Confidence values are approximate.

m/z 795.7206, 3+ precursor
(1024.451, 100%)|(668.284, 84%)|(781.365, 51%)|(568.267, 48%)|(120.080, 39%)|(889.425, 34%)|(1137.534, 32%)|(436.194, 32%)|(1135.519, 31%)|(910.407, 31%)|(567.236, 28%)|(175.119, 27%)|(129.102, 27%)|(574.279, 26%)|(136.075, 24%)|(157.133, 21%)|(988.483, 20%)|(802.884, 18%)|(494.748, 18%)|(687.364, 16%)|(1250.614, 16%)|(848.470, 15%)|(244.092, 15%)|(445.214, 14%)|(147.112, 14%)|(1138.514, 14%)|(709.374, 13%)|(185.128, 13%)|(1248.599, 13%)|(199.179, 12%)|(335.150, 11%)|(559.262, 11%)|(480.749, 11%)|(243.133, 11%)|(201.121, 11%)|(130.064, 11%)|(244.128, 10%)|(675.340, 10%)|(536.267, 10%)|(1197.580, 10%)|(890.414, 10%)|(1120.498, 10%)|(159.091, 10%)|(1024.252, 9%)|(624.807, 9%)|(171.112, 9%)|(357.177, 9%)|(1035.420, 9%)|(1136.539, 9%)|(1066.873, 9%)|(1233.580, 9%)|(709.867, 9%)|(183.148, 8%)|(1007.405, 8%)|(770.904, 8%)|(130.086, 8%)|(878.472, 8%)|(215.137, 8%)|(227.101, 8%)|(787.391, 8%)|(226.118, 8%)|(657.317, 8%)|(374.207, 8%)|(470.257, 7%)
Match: SSDKGVLSDVM[Oxidation]LLNEITMTC[Carbamidomethyl]R
Probability: 99%
PTMs: oxidation on M11 and carbamidomethylation on C20 | Chemical formula: C97H169N27O36S3 | Calculated mass: 2384.1386 Da | Backbone bonds with an ion: 14 of 20 | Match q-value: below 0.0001 | From protein: magnesium chelatase (AXG93_2210s1010, A0A176VWT1) | Residues: 1060-1080 | Residues the ladder does not order: S1-V6, S8-D9
Annotated peaks:
y1 175.119
y2 335.150
y3 436.194
y4 567.236
y5 668.284
y6 781.365
y7 910.407
y8 1024.451
y9 1137.534
y10 1250.614
b6 574.279
b7 687.364
b9 889.425
b9²⁺ 445.214
b10 988.483
b10²⁺ 494.748
b11 1135.519
b11²⁺ 568.267
b12 1248.599
b12²⁺ 624.807
b15²⁺ 802.884
y9-NH3 1120.498
y10-NH3 1233.580
b11-H2O²⁺ 559.262
int. LS 201.121
int. IT 215.137
int. EI 243.133
int. NE 244.092
int. DK 244.128
int. LNE 357.177
int. M[Oxidation]LL 374.207
int. LLNE 470.257

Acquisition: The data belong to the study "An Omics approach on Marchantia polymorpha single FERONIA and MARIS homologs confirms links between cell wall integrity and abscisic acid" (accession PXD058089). Species of origin: Marchantia polymorpha. Experimental condition: run type: fraction series; material: thallus with rhizoids; pooled conditions: Tak-1, Tak-2, Mpfer-1, Mpmri-1; extract: strong cation exchange fractionation; fraction: SCX fraction 8. Digestion was done with trypsin. MS/MS on Q Exactive Plus, fragmentation by HCD.